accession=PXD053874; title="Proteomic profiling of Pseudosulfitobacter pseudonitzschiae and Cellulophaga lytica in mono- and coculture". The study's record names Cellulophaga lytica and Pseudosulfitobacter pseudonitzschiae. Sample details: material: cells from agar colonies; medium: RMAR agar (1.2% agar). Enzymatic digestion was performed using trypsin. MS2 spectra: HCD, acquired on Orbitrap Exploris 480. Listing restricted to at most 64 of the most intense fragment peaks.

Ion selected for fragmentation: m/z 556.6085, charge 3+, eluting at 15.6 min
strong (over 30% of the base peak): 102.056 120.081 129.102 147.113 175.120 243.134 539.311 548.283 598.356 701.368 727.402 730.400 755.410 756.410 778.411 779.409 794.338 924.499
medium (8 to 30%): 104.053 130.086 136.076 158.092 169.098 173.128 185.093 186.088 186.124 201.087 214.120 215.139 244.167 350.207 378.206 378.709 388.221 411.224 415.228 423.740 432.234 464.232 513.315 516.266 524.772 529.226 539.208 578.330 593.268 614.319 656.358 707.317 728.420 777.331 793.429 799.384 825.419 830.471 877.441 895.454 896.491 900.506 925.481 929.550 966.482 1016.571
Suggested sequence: APTKTDIFSNNM[Oxidation]QGK (99%)
Mods: oxidation on M12
Formula: C70H114N20O25S
Precursor mass error: +3.1 ppm
Share of listed intensity explained: 28%
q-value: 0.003
Source protein: TPR domain protein (Celly_0800, F0RCF5)
Residues: 431-445
Protein's organism: Cellulophaga lytica
Fragment matches:
120.08 → imm(F)
129.10 → y1-18
727.40 → b7
147.11 → y1
794.34 → y7
614.32 → b6
707.32 → y6
593.27 → y5
777.33 → y7-17
130.09 → y1-17
169.10 → b2
104.05 → imm(M)
186.12 → y2-18